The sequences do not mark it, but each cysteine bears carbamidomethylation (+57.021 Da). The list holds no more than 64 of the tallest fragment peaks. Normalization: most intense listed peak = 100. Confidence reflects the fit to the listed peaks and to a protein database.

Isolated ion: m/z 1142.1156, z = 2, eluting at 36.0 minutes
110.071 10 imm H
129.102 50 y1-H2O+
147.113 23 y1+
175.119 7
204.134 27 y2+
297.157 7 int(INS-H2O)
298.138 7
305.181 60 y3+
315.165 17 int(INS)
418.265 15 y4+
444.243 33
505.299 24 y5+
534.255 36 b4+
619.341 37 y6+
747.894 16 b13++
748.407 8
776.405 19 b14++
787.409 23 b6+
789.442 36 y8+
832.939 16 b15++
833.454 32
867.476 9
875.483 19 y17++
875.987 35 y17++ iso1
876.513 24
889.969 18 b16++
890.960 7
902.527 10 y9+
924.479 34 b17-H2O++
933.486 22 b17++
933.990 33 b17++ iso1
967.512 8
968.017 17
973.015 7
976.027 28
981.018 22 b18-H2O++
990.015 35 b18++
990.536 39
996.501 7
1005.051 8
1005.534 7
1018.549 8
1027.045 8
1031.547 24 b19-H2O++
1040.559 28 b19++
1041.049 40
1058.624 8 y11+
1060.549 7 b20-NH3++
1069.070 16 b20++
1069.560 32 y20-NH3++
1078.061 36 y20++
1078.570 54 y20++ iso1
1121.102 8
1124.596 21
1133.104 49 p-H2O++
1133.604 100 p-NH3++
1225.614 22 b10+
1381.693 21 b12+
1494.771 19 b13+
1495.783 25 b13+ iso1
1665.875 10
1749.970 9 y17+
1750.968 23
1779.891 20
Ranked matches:
1. KFEEPRPGFHGVLGINSITGK	almost certain, 99%
Chemical formula: C104H163N29O29; Calculated mass: 2282.2172 Da; Precursor mass error: -0.2 ppm; Intensity explained: 74%; Bond coverage: 13 of 20; Residues the ladder does not order: F2-E4, P5-R6, P7-H10, G11-V12

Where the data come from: Origin (species): Homo sapiens. Conditions of this sample: run type: fraction series; strain: MHCC97H; material: cells; health: hepatocellular carcinoma; method: Q Exactive, data-dependent LC-MS/MS. Peptide fragmentation: HCD.